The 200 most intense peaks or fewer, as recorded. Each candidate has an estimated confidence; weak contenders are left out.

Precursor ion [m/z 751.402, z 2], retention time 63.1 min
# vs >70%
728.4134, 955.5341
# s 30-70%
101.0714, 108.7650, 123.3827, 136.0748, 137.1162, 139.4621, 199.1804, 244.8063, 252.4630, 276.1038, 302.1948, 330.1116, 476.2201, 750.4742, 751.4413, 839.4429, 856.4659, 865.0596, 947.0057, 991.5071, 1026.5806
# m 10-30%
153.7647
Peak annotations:
- Q immonium, 101.0714
- y1-H2O, 137.1162
- y2, 302.1948
- b4, 476.2201
- y6, 728.4134
- y7-NH3, 839.4429
- y7, 856.4659
- y8, 955.5341
- y9, 1026.5806
Best hit: LSQM[+15.9949]AVQGLQQFK[+8.0142]
How sure: probable, 90%
Competing matches: n/a
Modifications: oxidation on M4 and a heavy SILAC label on K13; Molecular formula: C59[13C]6H108N16[15N]2O20S; Calculated monoisotopic mass: 1500.7850 Da; Bond coverage: 5 of 12; Protein: Translocation protein SEC63 homolog (SEC63, Q9UGP8); Residues: 369-381; Taxon: Homo sapiens

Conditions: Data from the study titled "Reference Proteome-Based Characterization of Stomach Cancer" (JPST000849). organism=Homo sapiens. Experimental condition: strain: SNU-1; material: cells; health: stomach cancer; fraction: fraction 7. The digesting enzyme was trypsin. Fragmentation by HCD; spectra measured on Q Exactive.